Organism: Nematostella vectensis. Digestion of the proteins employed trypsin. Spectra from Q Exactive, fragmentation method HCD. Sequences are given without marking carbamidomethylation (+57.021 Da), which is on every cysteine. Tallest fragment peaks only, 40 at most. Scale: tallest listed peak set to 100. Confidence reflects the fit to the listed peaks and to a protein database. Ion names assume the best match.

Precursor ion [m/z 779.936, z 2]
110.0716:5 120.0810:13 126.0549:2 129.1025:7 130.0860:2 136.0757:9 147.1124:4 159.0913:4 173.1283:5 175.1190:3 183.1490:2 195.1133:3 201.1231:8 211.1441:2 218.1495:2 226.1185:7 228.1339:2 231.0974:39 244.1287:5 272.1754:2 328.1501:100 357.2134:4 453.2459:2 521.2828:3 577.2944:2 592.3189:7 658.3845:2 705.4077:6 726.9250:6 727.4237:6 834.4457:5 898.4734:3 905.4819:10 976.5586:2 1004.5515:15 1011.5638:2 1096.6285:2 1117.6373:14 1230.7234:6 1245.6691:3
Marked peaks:
120.0810	imm(F)
201.1231	b2
129.1025	y1-18
110.0716	imm(H)
173.1283	a2
147.1124	y1
898.4734	y8
1245.6691	y11
1011.5638	y9
130.0860	y1-17
Candidate peptides:
#1 SLLSFLDMVHIGVK	85%
Modified residues: none | Calculated monoisotopic mass: 1557.8589 Da | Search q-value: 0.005 | From protein: Peptidase M14 domain-containing protein (NEMVEDRAFT_v1g103135, A7S3G8) | Location: 289-302 | Taxon: Nematostella vectensis | Precursor neutral mass: 1557.857 Da